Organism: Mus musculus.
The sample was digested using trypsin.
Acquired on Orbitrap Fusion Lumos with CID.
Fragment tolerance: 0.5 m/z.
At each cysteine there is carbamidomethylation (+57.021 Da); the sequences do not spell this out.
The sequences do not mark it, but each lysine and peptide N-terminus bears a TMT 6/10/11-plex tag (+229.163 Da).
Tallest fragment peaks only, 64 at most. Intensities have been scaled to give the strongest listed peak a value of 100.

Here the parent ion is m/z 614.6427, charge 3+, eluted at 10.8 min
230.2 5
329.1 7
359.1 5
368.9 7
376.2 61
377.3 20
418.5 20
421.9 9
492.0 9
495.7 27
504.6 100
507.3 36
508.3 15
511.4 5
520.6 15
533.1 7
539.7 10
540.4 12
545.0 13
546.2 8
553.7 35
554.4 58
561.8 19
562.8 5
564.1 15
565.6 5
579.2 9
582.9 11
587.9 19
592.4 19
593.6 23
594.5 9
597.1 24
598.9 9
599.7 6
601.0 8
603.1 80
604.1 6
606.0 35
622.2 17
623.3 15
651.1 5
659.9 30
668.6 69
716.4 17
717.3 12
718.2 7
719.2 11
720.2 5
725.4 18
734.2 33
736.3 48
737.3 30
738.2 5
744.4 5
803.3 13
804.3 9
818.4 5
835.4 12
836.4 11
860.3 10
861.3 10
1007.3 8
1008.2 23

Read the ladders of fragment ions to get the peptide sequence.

Precursor (3+) at m/z 614.6427: neutral mass 1840.906 Da.

y ladder as read from the C-terminus, with water plus a proton (19.018) as the base:
y1 376.2: +357.2 = K(+229.16)
y2 507.3: +131.1 = M
y3 622.2: +114.9 = D
y4 736.3: +114.1 = N
y5 835.4: +99.1 = V
From the final y ion to the whole peptide (MH+): 1006.5 = residues not identified by this step

b series, read from the N-terminus, starting from a proton (1.007):
b1 329.1: +328.1 = V with the terminal +229.16
b(n) 716.4: +387.3 = residues not identified by this step
b(n) 803.3: +86.9 = S
b(n) 860.3: +57.0 = G

Given the precursor mass, the b ion at 860.3 and the y ion at 835.4 break bonds that are 147.2 apart: tentatively F, or M(+15.99)

The steps fix V(387.3 Da)SG(147.2 Da)VNDMK, where a mass stands for residues that they leave open.

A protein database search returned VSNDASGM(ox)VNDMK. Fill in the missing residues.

387.3: SNDA, 387.139 by calculation
147.2: M(ox), 147.035 by calculation
The whole peptide comes to 1840.906 Da, against 1840.906 measured.

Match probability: 0.99
Annotation: b1 (329.1); y1 (376.2); y1 isotope (377.3); b7-H2O++ (421.9); y6++ (492.0); b8++ (504.6); y2 (507.3); y2 isotope (508.3); y7++ (520.6); b9++ (553.7); y3 (622.2); b11++ (668.6); b5 (716.4); b12++ (734.2); y4 (736.3); b6 (803.3); b6 isotope (804.3); y5-NH3 (818.4); y5 (835.4); b7 (860.3)